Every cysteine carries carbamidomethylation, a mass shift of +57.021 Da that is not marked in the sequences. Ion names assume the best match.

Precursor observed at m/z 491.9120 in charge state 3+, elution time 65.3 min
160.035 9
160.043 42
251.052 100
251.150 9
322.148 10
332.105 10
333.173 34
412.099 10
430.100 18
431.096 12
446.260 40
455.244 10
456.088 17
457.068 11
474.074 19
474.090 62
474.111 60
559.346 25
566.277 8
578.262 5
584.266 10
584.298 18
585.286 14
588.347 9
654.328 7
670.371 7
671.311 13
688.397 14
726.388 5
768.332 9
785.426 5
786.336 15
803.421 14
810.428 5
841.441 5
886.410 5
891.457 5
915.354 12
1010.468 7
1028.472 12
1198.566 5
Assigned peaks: 251.15 b2 | 333.17 y3 | 446.26 y4 | 455.24 b4 | 559.35 y5 | 566.28 b5-H2O | 670.37 y6-H2O | 671.31 b6 | 688.40 y6 | 768.33 b7-H2O | 786.34 b7 | 803.42 y7 | 1010.47 b9-H2O | 1028.47 b9 | 1198.57 b11
Top hit: HIFGESDELIGEK, 0.99
Monoisotopic mass: 1472.7147 Da
Mass error: -0.4 ppm
Bond coverage: 8 of 12
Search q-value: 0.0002

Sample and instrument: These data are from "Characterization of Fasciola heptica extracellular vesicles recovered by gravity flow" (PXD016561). The sample originates from Fasciola hepatica. The study characterises the protein cargo of extracellular vesicles released in vitro by adult Fasciola hepatica and isolated by a gravity flow dialysis method, comparing it with vesicles from differential centrifugation, and tests their immunomodulatory effects on murine dendritic cells. The deposited data are a shotgun proteomics identification of the gravity-flow vesicles. Experimental condition: material: extracellular vesicles from excretory-secretory products; time: adult stage, 5 h culture; extract: gravity flow dialysis isolation. The proteins were cleaved with trypsin.